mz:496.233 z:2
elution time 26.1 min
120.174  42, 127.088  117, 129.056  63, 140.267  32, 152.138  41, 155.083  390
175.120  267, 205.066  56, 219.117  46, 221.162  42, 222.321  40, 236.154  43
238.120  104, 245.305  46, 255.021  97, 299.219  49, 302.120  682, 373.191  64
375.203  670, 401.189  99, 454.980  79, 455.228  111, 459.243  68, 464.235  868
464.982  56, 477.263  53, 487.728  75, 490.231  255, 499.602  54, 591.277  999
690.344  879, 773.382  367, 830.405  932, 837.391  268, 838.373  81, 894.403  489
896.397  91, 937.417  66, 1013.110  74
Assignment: PGM[Oxidation]VTDAER 0.99
Mods: oxidation on M3
Molecular formula: C39H66N12O16S
Calculated monoisotopic mass: 990.4440 Da
Share of listed intensity explained: 85%
Cleavages seen: 7 of 8
Measured neutral mass: 990.451 Da
Order taken from the database: A7-E8
Fragment ions: 127.088 -> a2, 155.083 -> b2, 175.120 -> y1, 205.066 -> int. GM[Oxidation], 238.120 -> b3-CH4SO, 302.120 -> b3, 373.191 -> a4, 375.203 -> y3, 401.189 -> b4, 464.235 -> p-CH4SO(2+), 490.231 -> y4, 591.277 -> y5, 690.344 -> y6, 773.382 -> y7-CH4SO, 830.405 -> y8-CH4SO, 837.391 -> y7, 894.403 -> y8

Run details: The sample was prepared from Homo sapiens. Note that fragmentation was by HCD.